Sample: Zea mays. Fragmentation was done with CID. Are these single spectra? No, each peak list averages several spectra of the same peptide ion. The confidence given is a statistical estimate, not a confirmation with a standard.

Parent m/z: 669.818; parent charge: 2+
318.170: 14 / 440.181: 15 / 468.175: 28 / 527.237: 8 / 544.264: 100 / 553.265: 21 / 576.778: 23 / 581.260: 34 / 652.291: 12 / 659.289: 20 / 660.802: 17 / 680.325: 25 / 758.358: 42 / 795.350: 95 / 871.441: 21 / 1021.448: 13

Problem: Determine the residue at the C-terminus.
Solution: Lysine, written K.

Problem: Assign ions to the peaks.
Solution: 318.170: y3, 440.181: a5, 468.175: b5, 527.237: y5-NH3, 544.264: y5, 553.265: a6, 576.778: y11^2, 581.260: b6, 659.289: y6, 660.802: precursor-H2O^2, 680.325: b7, 758.358: y7, 795.350: b8, 871.441: y8, 1021.448: b10

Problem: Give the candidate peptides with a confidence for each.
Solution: GEGSHIVDPEGNK
Conf.: very high

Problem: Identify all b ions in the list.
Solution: b5, b6, b7, b8 and b10.

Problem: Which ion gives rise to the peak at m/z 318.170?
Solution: The peak at m/z 318.170 comes from y3, that is, the last 3 residues (GNK), charge 1+.

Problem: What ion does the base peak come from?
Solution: Ion y5 is the peak at m/z 544.264: the last 5 residues (PEGNK), charge 1+.